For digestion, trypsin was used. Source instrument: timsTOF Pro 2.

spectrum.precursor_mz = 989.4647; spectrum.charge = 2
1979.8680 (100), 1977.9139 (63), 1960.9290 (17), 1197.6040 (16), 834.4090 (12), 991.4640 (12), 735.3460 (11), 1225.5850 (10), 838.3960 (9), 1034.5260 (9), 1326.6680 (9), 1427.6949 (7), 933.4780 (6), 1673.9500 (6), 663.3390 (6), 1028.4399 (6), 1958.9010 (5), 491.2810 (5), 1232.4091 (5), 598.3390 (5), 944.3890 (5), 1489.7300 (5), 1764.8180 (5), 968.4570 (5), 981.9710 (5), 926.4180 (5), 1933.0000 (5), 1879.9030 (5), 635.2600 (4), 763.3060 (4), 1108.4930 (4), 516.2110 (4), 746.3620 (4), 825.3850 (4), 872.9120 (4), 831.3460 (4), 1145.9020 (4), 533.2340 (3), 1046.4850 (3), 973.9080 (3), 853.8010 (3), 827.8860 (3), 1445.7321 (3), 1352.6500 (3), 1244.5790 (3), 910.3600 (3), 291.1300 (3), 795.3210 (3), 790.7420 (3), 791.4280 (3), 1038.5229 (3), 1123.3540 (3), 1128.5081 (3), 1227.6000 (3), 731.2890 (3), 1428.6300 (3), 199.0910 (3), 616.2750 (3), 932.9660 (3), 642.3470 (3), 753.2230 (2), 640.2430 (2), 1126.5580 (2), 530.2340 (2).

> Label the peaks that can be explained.
491.2810,y5
735.3460,y7 +DE
834.4090,y8 +V
933.4780,y9 +V
1034.5260,y10 +T
1197.6040,y11 +Y
1427.6949,y13 +TE
838.3960,y15(2+) +TF
944.3890,b8
872.9120,y16-18(2+)
533.2340,b5-18
635.2600,b6-17
763.3060,b7-18
1225.5850,b11-18
1977.9139,prec

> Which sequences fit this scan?
NTSTFTEYTVVDESSVAK
Estimated confidence: confident
Other contenders: none

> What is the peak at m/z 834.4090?
m/z 834.4090 is y8: the last 8 residues (VDESSVAK), charge 1+.

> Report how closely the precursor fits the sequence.
Since the calculated m/z is 989.4680, the error works out to -3.4 ppm.